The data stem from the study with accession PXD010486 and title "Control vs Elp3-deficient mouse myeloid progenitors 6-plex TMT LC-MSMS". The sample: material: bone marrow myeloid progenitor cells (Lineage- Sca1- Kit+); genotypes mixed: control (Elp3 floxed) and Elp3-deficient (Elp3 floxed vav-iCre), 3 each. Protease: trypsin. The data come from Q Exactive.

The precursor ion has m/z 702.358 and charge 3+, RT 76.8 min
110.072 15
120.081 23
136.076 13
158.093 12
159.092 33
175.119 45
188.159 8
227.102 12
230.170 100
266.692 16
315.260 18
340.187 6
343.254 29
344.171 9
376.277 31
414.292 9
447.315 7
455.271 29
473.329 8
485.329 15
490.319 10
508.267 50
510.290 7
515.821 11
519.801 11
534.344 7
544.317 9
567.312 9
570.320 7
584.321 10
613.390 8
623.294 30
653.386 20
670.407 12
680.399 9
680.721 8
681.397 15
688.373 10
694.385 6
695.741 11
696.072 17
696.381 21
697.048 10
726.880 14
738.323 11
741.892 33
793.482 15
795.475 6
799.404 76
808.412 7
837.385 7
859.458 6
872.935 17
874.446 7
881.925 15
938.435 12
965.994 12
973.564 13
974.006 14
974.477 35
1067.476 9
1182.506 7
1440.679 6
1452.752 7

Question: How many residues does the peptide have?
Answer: A total of 16 residues.

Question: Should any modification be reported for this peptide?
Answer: The answer is yes: a TMT 6/10/11-plex tag on the N-terminus.

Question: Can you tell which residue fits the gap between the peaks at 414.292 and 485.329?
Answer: The two peaks differ by 71.037; this matches alanine (A), residue mass 71.037.

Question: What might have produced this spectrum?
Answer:
  [+229.1629]-IAAQGPRDETVDDFWR	0.99

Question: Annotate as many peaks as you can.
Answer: 120.081 = Imm-F; 158.093 = y1-NH3; 159.092 = Imm-W; 175.119 = y1; 230.170 = cleaved tag; 315.260 = a1; 343.254 = b1; 344.171 = y2-NH3; 414.292 = b2; 485.329 = b3; 508.267 = y3; 519.801 = b8++; 584.321 = b9++; 613.390 = b4; 623.294 = y4; 653.386 = b5-NH3; 670.407 = b5; 738.323 = y5; 741.892 = b12++; 799.404 = b13++; 837.385 = y6; 872.935 = b14++; 938.435 = y7; 1067.476 = y8; 1182.506 = y9

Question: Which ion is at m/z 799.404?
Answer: The peak at m/z 799.404 belongs to b13++, i.e. the first 13 residues (IAAQGPRDETVDD), charge 2+.